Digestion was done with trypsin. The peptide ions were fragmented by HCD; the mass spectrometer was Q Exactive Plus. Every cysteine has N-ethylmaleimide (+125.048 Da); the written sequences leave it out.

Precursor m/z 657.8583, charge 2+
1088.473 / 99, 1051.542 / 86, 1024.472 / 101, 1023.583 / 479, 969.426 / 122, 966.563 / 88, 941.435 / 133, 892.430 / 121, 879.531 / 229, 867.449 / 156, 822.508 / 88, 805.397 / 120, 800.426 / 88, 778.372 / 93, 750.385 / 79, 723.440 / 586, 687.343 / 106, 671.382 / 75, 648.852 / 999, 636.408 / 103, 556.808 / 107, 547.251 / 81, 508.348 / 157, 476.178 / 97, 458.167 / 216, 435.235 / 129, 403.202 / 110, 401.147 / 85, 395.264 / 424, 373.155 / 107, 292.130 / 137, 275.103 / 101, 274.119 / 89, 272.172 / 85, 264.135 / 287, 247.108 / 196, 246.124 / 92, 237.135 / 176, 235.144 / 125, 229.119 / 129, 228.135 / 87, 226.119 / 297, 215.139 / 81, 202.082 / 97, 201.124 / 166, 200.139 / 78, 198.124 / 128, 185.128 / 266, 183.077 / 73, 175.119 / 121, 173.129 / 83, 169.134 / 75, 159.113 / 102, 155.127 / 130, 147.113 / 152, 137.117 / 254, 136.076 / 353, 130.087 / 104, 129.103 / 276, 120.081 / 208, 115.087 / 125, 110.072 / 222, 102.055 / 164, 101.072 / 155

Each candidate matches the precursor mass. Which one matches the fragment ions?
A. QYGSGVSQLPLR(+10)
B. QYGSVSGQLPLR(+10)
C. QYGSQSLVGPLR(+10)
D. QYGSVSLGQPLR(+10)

Best fit: A
b and y ions with a match: 10 for A, 8 for B, 6 for C and 6 for D.

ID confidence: very strong
Fragment assignments:
- a_1, 101.072
- imm(Y), 136.076
- y_1, 185.128
- int. GSG, 202.082
- a_2, 264.135
- b_2-18, 274.119
- b_2-17, 275.103
- b_2, 292.130
- y_3, 395.264
- b_5-17, 476.178
- y_4, 508.348
- y_5, 636.408
- precursor-18^2+, 648.852
- y_6, 723.440
- y_7, 822.508
- y_8, 879.531
- y_9, 966.563
- y_10, 1023.583